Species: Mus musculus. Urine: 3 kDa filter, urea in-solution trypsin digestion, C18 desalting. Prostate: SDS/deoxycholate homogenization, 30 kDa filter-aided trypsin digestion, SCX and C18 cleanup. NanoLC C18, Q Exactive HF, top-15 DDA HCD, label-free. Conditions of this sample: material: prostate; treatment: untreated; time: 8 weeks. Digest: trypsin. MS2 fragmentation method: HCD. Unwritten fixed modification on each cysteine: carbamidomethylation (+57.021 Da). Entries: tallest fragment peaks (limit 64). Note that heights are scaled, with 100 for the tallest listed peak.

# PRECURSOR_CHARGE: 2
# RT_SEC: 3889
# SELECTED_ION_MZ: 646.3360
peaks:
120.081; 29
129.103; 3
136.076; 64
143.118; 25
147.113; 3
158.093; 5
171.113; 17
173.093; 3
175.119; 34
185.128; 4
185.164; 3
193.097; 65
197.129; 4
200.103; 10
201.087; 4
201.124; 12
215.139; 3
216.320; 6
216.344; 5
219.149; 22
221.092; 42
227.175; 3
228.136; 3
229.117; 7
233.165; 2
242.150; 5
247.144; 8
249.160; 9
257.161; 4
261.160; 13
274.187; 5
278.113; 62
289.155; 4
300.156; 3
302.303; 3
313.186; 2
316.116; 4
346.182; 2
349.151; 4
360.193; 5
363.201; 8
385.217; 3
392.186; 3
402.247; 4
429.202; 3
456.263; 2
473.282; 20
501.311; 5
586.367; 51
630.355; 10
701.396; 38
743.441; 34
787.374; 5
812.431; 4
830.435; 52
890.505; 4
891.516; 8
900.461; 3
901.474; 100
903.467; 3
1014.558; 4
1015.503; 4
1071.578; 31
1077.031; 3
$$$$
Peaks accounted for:
901.474,y8
193.097,a2
136.076,Imm-Y
278.113,b3
830.435,y7
586.367,y5
221.092,b2
701.396,y6
175.119,y1
1071.578,y10
143.118,GL-28 internal
473.282,y4
171.113,GL internal
201.124,DL-28 internal
200.103,AQ internal
229.117,DL internal
158.093,y1-17
274.187,y2
242.150,GLA internal
402.247,y3
185.128,LA internal
1014.558,y9
812.431,y7-18
201.087,AE internal
257.161,y2-17
316.116,AED internal
385.217,y3-17
173.093,AE-28 internal
300.156,DLA internal
228.136,QV internal
313.186,LAQ internal
Best match: GYGLAEDLAQVR
Match probability: 99%
Modified residues: none
Formula: C56H90N16O19
Precursor error: +0.5 ppm
Intensity explained: 75%
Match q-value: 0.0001
Neutral mass: 1290.657 Da
Residues the ladder does not order: G1-Y2